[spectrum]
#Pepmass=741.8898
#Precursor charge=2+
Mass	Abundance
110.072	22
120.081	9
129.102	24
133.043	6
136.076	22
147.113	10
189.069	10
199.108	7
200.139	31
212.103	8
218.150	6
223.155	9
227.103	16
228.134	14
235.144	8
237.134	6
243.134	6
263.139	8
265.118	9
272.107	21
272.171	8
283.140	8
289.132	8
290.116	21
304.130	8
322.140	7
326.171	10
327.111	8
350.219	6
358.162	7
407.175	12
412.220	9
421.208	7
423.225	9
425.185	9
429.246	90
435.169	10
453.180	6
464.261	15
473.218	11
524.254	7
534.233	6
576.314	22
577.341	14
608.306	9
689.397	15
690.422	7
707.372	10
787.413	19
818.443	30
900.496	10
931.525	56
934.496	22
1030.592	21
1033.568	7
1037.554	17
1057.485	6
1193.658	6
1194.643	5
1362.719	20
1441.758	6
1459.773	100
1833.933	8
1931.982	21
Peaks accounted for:
147.113 → y1 +K
218.150 → y2 +A
429.246 → y4 +PN
576.314 → y5 +F
689.397 → y6 +L
818.443 → y7 +E
931.525 → y8 +L
1030.592 → y9 +V
1193.658 → y10 +Y
189.069 → b2 +MG
290.116 → b3 +T
453.180 → b4 +Y
129.102 → y1-H2O
200.139 → y2-H2O
412.220 → y4-NH3
272.107 → b3-H2O
435.169 → b4-H2O
534.233 → b5-H2O
425.185 → a4
283.140 → PNA internal
304.130 → GTY-H2O internal
322.140 → GTY internal
421.208 → GTYV internal
120.081 → imm F
136.076 → imm Y
Ranking:
1) MGTYVLELFPNAK	99%
Calculated monoisotopic mass: 1481.7588 Da
Error: +4.2 ppm

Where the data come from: The study covers Spodoptera frugiperda and Trichoplusia ni. Sample details: strain: Sf21; material: cells; extract: tryptic peptides, high pH reversed-phase prefractionated; method: MaxQuant Andromeda peak list, HCD FTMS. The proteins were cleaved with trypsin. Charge deconvolution was applied to those fragments whose charge was readable.